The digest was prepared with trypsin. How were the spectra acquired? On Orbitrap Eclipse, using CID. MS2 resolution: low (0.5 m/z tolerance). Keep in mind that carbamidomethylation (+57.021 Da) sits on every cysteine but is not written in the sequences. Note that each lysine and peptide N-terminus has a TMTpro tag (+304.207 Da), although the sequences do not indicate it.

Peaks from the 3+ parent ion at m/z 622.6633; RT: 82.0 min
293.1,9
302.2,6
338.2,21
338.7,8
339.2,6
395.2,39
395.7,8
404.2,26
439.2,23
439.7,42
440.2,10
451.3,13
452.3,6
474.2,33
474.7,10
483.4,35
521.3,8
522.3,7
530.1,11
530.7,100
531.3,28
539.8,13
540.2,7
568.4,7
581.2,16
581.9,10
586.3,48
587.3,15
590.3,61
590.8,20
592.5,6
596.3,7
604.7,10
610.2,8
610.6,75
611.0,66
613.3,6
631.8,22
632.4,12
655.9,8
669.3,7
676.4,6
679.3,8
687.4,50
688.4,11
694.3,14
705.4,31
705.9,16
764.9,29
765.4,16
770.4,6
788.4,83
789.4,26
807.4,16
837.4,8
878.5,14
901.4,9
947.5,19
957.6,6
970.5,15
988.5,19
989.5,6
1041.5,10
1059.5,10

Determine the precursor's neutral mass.
First m/z − 1.00728, then × 3: 1864.968 Da.

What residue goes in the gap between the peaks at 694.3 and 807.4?
The difference is 113.1, which corresponds to leucine or isoleucine (L/I), residue mass 113.1.

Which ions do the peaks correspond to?
y2 = 338.2 | y3 = 439.2 | y4 = 586.3 | y5 = 687.4 | y6 = 788.4 | y7 = 901.4 | y7++ = 451.3 | y8 = 988.5 | y9 = 1059.5 | y9++ = 530.1 | b3 = 694.3 | b4 = 807.4 | b5 = 878.5 | b5++ = 439.7 | b6++ = 483.4 | b7++ = 539.8 | b8++ = 590.3 | b11++ = 764.9 | y4-H2O = 568.4 | y5-H2O = 669.3 | y6-H2O = 770.4 | y8-H2O = 970.5 | y9-H2O++ = 521.3 | b3-H2O = 676.4 | b6-H2O = 947.5 | b6-H2O++ = 474.2 | b10-H2O++ = 705.4 | y4 M+1 = 587.3 | y5 M+1 = 688.4 | y6 M+1 = 789.4 | y8 M+1 = 989.5

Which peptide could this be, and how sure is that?
QCTLASLTTFTYR - near certain, 99%

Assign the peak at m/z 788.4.
mz=788.4; ion=y6; description=the last 6 residues (TTFTYR), charge 1+

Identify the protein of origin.
Histidine phosphatase family protein (KY5_4587, A0A291QDS7), residues 181 to 193.

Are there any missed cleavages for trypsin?
The peptide contains none.